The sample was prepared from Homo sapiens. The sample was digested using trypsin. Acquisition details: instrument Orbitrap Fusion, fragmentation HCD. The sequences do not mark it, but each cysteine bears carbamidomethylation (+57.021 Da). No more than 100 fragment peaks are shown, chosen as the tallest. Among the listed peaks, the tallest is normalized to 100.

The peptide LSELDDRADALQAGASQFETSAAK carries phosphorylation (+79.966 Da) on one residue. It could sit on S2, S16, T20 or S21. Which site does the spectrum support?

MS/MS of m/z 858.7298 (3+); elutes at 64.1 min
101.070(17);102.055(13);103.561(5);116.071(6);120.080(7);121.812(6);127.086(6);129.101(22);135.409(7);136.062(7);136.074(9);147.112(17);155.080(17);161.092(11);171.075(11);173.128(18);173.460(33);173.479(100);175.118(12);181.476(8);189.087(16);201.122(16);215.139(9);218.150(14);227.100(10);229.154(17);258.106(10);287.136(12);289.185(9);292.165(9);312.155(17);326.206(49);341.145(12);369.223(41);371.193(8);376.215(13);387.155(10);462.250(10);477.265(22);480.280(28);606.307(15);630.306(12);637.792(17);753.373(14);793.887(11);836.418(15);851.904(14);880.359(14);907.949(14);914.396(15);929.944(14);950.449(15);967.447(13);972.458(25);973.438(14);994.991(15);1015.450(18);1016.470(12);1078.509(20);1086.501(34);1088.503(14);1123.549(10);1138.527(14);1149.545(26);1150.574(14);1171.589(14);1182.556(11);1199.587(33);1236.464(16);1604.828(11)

The ions y5+ at 477.265, y6+ at 606.307 and y7+ at 753.373 fit S16 and not T20. Take y5+ at 477.265, y6+ at 606.307 and y7+ at 753.373: this evidence fits S16 and not S21. Judged by b10+ at 1086.501 and b11+ at 1199.587, the fit is to S16 and not to S2. It is on S16, making the peptide LSELDDRADALQAGAS(+79.97)QFETSAAK.

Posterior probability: 0.99
What each peak is:
- y1+, 147.112
- y2+, 218.150
- y3+, 289.185
- y4+, 376.215
- y5+, 477.265
- y6+, 606.307
- y7+, 753.373
- b2+, 201.122
- b10+, 1086.501
- b11+, 1199.587
- y1-H2O+, 129.101
- y9-H3PO4+, 950.449
- y11-H3PO4+, 1078.509
- y12-H3PO4+, 1149.545
- y22-H3PO4++, 1138.527
- b3-H2O+, 312.155
- b11-NH3+, 1182.556
- a2+, 173.128
- a11+, 1171.589
- internal ADA, 258.106
- internal ADAL, 371.193
- immonium Q, 101.070
- immonium E, 102.055
- immonium F, 120.080